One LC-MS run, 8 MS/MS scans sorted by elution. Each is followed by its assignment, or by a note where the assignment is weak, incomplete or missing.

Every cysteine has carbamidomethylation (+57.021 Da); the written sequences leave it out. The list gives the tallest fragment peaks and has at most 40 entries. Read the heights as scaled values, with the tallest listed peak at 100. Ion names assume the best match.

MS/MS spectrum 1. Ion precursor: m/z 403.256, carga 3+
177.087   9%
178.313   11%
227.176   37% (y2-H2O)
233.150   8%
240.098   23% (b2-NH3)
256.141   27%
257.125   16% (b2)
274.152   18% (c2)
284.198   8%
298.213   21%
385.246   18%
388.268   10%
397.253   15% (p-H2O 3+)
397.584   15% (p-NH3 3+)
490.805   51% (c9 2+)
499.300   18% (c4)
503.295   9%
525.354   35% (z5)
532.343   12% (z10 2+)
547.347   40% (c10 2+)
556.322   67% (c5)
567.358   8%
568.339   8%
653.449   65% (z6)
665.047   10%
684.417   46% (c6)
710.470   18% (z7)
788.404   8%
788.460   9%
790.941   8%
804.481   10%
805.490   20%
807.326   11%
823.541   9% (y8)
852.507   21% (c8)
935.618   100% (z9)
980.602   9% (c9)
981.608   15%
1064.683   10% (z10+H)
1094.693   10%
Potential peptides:
  QQKPGKAPKLL (0.99)
Modified residues: none

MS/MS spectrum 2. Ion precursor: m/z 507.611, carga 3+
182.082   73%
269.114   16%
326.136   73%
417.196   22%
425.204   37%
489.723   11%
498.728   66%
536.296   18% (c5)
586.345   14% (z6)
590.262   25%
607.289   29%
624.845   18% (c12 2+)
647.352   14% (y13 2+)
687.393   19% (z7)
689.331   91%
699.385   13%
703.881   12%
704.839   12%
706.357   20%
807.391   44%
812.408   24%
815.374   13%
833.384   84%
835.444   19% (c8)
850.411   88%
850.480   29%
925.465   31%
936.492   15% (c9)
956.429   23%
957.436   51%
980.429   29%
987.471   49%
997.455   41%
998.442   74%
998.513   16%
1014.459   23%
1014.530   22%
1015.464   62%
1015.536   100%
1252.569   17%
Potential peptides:
  NLPGHGLETRVGSAL (0.90)
Modified residues: none; Protein's organism: Homo sapiens

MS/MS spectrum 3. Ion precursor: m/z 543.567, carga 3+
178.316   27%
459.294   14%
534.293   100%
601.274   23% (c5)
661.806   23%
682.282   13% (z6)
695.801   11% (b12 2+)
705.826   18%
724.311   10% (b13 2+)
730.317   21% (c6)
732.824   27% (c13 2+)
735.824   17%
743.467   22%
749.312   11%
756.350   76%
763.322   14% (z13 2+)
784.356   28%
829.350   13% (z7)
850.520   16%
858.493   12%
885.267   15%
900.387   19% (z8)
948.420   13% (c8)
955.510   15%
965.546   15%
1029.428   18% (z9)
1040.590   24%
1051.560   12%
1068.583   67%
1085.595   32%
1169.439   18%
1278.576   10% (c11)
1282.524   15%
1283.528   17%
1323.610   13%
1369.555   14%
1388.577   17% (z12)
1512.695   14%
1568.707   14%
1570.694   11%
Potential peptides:
  SHDPFEAFKDSEGY (0.99)
Modified residues: none; Protein's organism: Homo sapiens

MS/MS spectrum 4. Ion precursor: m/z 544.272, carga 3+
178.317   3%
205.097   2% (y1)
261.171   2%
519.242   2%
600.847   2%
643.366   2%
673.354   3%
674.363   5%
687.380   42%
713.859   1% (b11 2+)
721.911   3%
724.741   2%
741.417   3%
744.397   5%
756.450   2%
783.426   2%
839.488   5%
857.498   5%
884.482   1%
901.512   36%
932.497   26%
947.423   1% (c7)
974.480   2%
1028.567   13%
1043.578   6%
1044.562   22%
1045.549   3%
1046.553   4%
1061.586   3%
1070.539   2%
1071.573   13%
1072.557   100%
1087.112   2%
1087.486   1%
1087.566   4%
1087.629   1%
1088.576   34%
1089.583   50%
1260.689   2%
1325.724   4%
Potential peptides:
  NKDQWEERIQVW (0.60)

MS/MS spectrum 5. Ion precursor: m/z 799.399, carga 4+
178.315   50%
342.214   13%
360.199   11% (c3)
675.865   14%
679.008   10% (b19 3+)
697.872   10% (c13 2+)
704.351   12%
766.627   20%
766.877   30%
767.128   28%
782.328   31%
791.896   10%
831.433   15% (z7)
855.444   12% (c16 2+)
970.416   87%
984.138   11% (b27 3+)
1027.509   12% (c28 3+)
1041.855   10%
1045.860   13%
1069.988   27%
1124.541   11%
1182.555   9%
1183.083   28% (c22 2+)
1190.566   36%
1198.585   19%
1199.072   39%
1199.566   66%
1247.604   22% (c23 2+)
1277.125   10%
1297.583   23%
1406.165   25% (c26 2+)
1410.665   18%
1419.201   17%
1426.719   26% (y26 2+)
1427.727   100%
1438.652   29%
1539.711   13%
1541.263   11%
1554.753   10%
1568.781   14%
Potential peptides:
  GREGVQKEDIPPADLSDQVPDTESETRIL (0.90)
Modified residues: none; Protein's organism: Homo sapiens

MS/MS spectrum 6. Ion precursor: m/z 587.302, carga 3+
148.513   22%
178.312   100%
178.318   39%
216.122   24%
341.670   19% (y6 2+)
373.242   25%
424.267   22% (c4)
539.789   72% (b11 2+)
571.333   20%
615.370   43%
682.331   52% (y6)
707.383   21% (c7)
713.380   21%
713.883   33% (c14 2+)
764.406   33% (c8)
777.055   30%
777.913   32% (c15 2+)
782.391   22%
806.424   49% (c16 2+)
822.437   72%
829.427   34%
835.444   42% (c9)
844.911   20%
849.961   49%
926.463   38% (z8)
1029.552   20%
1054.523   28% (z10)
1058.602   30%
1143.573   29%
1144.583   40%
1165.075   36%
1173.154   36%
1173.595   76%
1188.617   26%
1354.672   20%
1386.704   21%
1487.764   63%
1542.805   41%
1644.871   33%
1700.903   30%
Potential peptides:
  HLGVGPEGAFLPPHQGF (0.99)
Modified residues: none; Protein's organism: Homo sapiens

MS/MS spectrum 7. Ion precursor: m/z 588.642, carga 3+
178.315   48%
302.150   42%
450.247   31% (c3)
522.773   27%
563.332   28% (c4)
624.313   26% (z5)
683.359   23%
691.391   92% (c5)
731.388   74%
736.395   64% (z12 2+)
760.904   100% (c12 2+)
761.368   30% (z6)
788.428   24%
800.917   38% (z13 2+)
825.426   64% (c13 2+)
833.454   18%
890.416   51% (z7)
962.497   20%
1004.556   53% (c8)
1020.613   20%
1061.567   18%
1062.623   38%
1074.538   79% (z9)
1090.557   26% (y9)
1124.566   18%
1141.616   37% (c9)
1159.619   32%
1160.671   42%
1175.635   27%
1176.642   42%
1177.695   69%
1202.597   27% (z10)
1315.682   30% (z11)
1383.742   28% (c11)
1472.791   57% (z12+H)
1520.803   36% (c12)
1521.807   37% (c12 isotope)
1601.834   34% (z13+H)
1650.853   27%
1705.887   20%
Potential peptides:
  FERLQAIEHELHEL (0.99)
Modified residues: none; Protein's organism: Homo sapiens

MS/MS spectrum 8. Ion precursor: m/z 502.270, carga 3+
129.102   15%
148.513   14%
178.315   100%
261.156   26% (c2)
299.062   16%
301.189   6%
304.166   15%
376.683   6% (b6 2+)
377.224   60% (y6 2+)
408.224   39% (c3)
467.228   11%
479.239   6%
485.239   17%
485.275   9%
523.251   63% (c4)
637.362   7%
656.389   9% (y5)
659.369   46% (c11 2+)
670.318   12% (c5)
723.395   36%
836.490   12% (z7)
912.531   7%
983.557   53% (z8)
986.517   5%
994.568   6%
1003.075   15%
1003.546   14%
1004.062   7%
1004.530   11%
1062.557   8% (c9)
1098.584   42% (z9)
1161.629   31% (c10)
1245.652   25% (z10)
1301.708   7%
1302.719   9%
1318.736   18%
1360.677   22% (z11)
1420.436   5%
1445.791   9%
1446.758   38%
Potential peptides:
  KDFDFVPPVVRW (0.99)
Modified residues: none; Protein's organism: Homo sapiens

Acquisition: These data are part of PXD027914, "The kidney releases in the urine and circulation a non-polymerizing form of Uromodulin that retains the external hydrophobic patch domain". The sample comes from Homo sapiens. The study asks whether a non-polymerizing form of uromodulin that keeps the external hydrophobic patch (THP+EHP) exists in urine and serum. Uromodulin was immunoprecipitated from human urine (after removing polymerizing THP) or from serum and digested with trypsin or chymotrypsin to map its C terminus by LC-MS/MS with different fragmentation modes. Conditions of this sample: method: Orbitrap Fusion Lumos, chymotrypsin digest, EThcD. Protease used: chymotrypsin. MS/MS fragmentation: EThcD.